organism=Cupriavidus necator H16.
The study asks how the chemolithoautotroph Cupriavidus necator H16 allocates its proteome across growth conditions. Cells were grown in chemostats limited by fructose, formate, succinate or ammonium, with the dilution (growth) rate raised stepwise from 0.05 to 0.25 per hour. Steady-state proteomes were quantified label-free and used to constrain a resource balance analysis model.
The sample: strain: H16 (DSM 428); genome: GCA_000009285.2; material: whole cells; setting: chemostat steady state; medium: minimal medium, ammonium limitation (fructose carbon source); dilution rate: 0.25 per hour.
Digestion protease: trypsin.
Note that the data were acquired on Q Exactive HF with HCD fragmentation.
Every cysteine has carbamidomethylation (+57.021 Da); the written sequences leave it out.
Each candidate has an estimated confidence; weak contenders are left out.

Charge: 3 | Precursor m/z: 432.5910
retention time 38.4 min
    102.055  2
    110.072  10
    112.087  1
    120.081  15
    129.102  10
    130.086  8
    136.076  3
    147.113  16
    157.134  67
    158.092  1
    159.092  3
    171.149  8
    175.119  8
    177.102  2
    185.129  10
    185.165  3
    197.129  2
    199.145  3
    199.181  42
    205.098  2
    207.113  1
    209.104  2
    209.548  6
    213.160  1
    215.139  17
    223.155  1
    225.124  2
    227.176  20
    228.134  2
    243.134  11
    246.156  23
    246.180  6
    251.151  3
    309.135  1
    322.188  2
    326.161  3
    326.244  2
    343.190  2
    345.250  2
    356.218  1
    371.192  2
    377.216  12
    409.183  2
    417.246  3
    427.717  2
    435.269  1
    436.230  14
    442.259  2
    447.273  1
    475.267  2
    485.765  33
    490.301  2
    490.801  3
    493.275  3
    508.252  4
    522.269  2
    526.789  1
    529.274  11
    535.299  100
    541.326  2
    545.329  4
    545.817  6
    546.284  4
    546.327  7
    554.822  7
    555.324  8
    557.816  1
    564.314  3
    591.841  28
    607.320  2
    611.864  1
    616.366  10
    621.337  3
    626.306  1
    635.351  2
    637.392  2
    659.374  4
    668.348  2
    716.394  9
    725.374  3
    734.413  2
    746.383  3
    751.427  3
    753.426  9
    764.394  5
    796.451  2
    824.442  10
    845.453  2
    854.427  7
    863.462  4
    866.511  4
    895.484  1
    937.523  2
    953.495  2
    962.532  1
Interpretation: LLVVWRPGEAR - 99%
Modified residues: none
Molecular formula: C60H98N18O14
Calculated mass: 1294.7510 Da
Matched intensity: 47%
Bond coverage: 8 of 10
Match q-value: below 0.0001
Protein: Predicted RNA-binding protein containing KH domain (H16_A2449, Q0K8Y3)
Taxon: Cupriavidus necator
Observed mass: 1294.751 Da
Stretches of unproven order: P7-E9
Matched peaks:
- y1, 175.119
- y2, 246.156
- y5, 529.274
- y6++, 343.190
- y7++, 436.230
- y8++, 485.765
- y9++, 535.299
- y10++, 591.841
- b2, 227.176
- b3, 326.244
- y1-NH3, 158.092
- y6-NH3, 668.348
- y7-NH3, 854.427
- y7-NH3++, 427.717
- y8-NH3, 953.495
- y9-NH3++, 526.789
- a2, 199.181
- internal VV-CO, 171.149
- internal LV-CO, 185.165
- internal VV, 199.145
- internal LV, 213.160
- internal VWR, 442.259
- internal VVWR, 541.326
- Imm-E, 102.055
- Imm-R-NH3, 112.087
- Imm-W, 159.092
Further peaks fit a co-eluting peptide: AIEILHAAEVVK (3+, m/z 431.59): y1 147.113, b2 185.129, y2 246.180, y3 345.250, y5 545.329, y6 616.366, y7 753.426, y8 866.511